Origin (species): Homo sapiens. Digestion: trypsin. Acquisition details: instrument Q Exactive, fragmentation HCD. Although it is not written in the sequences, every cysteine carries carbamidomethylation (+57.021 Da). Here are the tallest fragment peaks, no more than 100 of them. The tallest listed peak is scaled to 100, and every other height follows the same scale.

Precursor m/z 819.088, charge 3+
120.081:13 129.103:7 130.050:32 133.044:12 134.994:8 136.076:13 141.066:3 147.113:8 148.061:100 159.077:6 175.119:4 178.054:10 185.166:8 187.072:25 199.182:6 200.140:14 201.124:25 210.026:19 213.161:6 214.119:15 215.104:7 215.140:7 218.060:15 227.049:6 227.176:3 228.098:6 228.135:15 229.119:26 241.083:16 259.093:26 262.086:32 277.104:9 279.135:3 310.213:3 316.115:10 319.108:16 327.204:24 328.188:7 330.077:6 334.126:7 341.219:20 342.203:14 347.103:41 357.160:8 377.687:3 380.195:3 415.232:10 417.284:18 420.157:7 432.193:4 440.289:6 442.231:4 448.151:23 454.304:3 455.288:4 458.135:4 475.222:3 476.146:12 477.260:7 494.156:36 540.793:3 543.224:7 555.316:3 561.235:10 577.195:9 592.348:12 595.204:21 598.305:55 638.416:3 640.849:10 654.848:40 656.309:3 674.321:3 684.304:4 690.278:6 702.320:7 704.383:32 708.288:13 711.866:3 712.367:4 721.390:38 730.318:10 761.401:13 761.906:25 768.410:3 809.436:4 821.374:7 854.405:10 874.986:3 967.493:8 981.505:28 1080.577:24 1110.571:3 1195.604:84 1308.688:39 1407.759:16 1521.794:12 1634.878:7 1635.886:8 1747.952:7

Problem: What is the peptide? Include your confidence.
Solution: DLLLHEPYVDLVNLLLTCGEE
ID confidence: very strong

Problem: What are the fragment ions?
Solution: 130.05: y1-H2O+; 133.04: C(cam) immonium; 136.08: Y immonium; 148.06: y1+; 159.08: int(GE-CO); 185.17: int(LV-CO); 187.07: int(GE); 199.18: int(LL-CO); 200.14: int(NL-CO); 201.12: a2+; 213.16: int(LV); 214.12: int(VN); 215.10: int(VD); 215.14: int(LT); 218.06: int(CG); 227.18: int(LL); 228.14: int(NL); 229.12: b2+; 259.09: y2-H2O+; 262.09: int(TC); 277.10: y2+; 316.12: y3-H2O+; 319.11: int(TCG); 327.20: int(LVN); 328.19: int(VDL); 334.13: y3+; 341.22: int(NLL); 342.20: b3+; 347.10: int(CGE); 380.20: int(LHE); 432.19: int(LTCG); 440.29: int(LVNL); 442.23: int(DLVN); 448.15: int(TCGE); 454.30: int(NLLL); 455.29: b4+; 475.22: int(PYVD); 476.15: y4-H2O+; 494.16: y4+; 540.79: b9++; 577.20: y5-H2O+; 592.35: b5+; 595.20: y5+; 598.31: b10++; 654.85: b11++; 690.28: y6-H2O+; 704.38: b12++; 708.29: y6+; 721.39: b6+; 761.40: b13++; 809.44: b14-NH3++; 821.37: y7+; 981.51: b8+; 1080.58: b9+; 1195.60: b10+; 1308.69: b11+; 1407.76: b12+; 1521.79: b13+; 1634.88: b14+; 1635.89: b14+ isotope

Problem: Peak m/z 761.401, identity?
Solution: At m/z 761.401 the ion is b13++, which denotes the first 13 residues (DLLLHEPYVDLVN), charge 2+.